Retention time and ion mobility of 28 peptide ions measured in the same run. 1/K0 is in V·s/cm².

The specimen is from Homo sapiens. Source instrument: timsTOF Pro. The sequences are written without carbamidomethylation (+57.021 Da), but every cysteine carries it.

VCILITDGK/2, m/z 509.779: 46.8 min, 1/K0 0.863
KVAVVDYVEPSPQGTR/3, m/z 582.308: 42.2 min, 1/K0 0.859
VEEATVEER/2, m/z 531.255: 20.3 min, 1/K0 0.877
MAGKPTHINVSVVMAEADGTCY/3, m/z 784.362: 61.5 min, 1/K0 0.920
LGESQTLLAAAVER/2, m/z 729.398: 60.0 min, 1/K0 1.007
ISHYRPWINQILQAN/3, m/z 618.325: 64.5 min, 1/K0 0.827
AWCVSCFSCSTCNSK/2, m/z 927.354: 50.0 min, 1/K0 1.097
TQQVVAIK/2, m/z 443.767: 26.5 min, 1/K0 0.818
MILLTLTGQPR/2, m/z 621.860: 68.7 min, 1/K0 0.954
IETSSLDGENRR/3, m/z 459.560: 21.8 min, 1/K0 0.800
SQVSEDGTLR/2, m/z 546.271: 22.4 min, 1/K0 0.853
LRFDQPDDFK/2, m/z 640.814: 43.7 min, 1/K0 0.939
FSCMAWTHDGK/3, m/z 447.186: 36.6 min, 1/K0 0.768
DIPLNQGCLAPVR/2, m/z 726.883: 58.1 min, 1/K0 0.990
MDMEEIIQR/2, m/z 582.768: 56.4 min, 1/K0 0.906
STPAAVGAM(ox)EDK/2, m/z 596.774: 19.8 min, 1/K0 0.909
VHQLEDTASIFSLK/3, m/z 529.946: 61.0 min, 1/K0 0.838
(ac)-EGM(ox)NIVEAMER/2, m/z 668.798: 40.8 min, 1/K0 0.945
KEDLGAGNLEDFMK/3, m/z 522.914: 59.0 min, 1/K0 0.812
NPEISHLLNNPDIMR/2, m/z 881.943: 61.3 min, 1/K0 1.135
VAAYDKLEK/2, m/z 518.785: 22.7 min, 1/K0 0.890
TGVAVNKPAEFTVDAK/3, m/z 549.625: 41.9 min, 1/K0 0.836
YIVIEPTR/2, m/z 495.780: 42.2 min, 1/K0 0.864
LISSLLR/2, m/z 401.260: 47.2 min, 1/K0 0.785
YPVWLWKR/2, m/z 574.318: 55.4 min, 1/K0 0.916
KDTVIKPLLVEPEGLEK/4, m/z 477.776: 56.0 min, 1/K0 0.841
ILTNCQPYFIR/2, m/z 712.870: 57.6 min, 1/K0 0.988
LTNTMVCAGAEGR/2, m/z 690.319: 32.8 min, 1/K0 0.950